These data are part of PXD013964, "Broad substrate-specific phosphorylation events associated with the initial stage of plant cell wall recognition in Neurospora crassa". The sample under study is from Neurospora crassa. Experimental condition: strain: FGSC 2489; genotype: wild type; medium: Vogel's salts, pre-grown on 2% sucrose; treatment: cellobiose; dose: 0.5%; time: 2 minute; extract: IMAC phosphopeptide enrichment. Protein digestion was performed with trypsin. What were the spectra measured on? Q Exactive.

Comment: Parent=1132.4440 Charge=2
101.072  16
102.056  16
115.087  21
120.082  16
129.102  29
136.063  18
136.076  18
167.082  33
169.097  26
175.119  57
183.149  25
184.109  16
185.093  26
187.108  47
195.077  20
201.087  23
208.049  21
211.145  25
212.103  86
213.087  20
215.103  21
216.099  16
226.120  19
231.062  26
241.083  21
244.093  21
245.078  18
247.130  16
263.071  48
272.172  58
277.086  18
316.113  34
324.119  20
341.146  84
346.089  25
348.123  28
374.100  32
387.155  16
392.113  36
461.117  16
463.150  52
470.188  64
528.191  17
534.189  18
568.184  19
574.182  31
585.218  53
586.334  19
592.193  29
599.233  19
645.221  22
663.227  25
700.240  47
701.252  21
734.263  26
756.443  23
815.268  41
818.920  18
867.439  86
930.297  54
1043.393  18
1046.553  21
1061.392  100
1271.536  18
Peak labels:
247.130	y2
1061.392	y9
1271.536	y11
201.087	b2
348.123	b3
463.150	b4
592.193	b5
663.227	b6
734.263	b7
528.191	b5-CH4SO
574.182	b5-H2O
599.233	b6-CH4SO
645.221	b6-H2O
101.072	immonium Q
102.056	immonium E
Candidate: AEM[Oxidation]DEAAQMPLPNEEDDDDL, probability 0.90
Modified residues: oxidation on M3
Calculated mass: 2262.8780 Da
Stretches of unproven order: A1-E2, Q8-M9, P10-L11, P12-D18, D19-L20